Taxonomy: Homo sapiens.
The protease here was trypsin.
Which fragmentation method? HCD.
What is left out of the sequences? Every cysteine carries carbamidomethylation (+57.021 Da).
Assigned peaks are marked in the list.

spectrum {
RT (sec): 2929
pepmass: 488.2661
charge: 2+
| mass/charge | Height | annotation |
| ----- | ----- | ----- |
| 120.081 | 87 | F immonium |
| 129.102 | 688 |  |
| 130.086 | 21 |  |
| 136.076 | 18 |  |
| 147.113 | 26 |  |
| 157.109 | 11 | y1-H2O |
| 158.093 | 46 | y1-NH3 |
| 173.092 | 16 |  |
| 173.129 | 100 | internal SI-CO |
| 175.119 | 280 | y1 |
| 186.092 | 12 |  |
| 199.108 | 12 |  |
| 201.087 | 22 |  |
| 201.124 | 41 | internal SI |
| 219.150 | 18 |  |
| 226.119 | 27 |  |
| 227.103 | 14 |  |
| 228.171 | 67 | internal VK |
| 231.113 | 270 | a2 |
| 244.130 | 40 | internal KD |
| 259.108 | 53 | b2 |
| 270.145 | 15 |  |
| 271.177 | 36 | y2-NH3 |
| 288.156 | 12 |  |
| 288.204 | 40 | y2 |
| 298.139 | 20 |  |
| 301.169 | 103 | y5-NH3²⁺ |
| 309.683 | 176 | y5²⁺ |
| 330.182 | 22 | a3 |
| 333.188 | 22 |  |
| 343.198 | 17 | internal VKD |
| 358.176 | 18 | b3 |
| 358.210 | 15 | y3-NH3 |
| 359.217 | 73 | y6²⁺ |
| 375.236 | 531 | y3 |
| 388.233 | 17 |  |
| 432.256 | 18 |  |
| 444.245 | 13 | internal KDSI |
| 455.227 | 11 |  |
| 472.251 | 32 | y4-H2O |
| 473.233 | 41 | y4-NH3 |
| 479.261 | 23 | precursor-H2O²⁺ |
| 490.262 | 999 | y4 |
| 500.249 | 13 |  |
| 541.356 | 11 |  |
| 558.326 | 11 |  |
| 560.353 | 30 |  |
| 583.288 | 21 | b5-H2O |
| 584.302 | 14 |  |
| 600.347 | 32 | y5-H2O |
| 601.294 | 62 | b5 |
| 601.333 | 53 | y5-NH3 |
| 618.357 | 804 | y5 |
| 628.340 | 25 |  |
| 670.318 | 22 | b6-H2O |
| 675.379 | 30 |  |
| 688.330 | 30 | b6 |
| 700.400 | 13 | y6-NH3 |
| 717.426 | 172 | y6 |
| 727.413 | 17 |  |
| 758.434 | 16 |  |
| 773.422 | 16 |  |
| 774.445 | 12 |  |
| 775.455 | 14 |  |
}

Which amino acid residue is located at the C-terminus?
R (arginine).

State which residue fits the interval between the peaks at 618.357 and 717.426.
The peaks are 99.069 apart, matching valine (V) with residue mass 99.068.

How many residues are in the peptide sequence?
8 residues long.

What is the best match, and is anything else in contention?
1. [-17.0265]-QFVKDSIR: 99%